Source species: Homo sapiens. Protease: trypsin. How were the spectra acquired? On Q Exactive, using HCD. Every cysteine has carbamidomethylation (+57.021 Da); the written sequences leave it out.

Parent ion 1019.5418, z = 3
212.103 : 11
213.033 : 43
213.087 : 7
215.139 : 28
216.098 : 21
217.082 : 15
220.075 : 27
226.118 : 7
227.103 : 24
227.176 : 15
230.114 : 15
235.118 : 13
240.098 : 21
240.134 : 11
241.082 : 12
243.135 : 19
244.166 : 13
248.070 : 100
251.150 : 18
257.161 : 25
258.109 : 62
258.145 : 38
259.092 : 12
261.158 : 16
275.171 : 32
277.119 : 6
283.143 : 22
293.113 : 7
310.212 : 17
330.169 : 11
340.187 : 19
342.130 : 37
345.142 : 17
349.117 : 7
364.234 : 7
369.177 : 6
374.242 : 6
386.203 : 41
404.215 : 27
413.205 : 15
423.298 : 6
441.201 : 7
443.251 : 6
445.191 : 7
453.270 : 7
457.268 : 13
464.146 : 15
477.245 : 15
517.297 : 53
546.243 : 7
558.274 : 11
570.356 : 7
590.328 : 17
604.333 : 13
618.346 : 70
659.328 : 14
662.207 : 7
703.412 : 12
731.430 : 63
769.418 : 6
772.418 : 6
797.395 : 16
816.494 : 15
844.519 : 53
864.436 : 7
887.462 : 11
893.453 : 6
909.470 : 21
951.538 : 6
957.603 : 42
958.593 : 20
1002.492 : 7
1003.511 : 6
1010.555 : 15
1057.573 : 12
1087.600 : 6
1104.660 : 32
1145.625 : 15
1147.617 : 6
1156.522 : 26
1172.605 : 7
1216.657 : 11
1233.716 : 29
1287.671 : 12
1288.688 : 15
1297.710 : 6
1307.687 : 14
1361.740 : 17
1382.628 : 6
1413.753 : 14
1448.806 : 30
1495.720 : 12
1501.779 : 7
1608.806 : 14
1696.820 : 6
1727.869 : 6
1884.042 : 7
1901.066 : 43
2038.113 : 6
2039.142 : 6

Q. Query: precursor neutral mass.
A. Take the m/z, subtract 1.00728, multiply what remains by 3, and you get 3055.604 Da.

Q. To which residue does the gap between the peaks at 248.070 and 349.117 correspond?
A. The gap equals 101.047 and corresponds to threonine (T), which has a residue mass of 101.048.

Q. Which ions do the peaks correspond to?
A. LT internal 215.139, SQ internal 216.098, TD internal 217.082, a2 220.075, PE internal 227.103, LL internal 227.176, QE-CO internal 230.114, HP internal 235.118, QE-H2O internal 240.098, EL internal 243.135, b2 248.070, LH internal 251.150, y2-H2O 257.161, QE internal 258.109, y2-NH3 258.145, y2 275.171, EF internal 277.119, SEL internal 330.169, PEL internal 340.187, SQE internal 345.142, b3 349.117, LLH internal 364.234, FLL internal 374.242, y3-H2O 386.203, y3 404.215, SELL internal 443.251, DSEL internal 445.191, PELL internal 453.270, LTLE internal 457.268, b4 464.146, LHPE internal 477.245, y4 517.297, y5 618.346, b6-H2O 662.207, y6 731.430, y7 844.519, y8 957.603, y17-H2O 2+ 1010.555, y9 1104.660, b10 1156.522, y10 1233.716, b12 1382.628, y12 1448.806, b13 1495.720, b14 1608.806, y16-NH3 1884.042, y16 1901.066, y17 2038.113

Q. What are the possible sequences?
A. SCTDSELLLHPELLSQEFLLLTLEQK
Certainty: 90%
Likely co-fragmented peptide: FYPEDVAEELIQDITQK/2 at m/z 1019.51, with y5 604.333, y9 1087.600, y13 1501.779, y15 1727.869